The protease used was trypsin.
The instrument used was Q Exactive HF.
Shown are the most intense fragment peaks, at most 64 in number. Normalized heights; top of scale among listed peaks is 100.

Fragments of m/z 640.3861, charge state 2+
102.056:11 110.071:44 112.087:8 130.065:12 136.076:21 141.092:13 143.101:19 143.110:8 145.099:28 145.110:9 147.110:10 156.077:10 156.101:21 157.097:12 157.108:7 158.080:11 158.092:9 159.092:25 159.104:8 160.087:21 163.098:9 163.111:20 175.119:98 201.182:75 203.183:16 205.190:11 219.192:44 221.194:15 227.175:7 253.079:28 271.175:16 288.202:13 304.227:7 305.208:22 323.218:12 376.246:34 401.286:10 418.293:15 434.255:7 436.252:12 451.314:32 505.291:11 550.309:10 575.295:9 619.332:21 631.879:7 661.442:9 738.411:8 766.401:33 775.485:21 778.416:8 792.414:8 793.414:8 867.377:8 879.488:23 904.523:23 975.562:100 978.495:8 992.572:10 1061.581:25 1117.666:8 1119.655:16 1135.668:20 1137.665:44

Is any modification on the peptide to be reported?
Yes, it bears an iTRAQ 8-plex tag on the N-terminus.

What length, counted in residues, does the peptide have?
Number of residues: 8.

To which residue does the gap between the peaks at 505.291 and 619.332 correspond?
It works out to 114.041, which fits asparagine (N) (residue mass 114.043).

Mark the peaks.
175.119	y1
288.202	y2
401.286	y3
661.442	y5
775.485	y6
904.523	y7
376.246	b1
505.291	b2
619.332	b3
766.401	b4
879.488	b5
992.572	b6
157.108	y1-H2O
158.092	y1-NH3
271.175	y2-NH3
738.411	a4
102.056	imm E
112.087	imm R-NH3

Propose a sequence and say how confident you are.
(+304.21)-AENFIILR
How sure: 0.99

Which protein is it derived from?
Actin-related protein 2/3 complex subunit 4 (C7M84_000765, A0A423TVN9), residues 98 to 105.

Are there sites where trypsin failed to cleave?
No site was missed.

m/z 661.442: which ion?
The peak at m/z 661.442 is y5: the last 5 residues (FIILR), charge 1+.

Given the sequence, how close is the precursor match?
Calc. m/z 640.3874, error -2.1 ppm.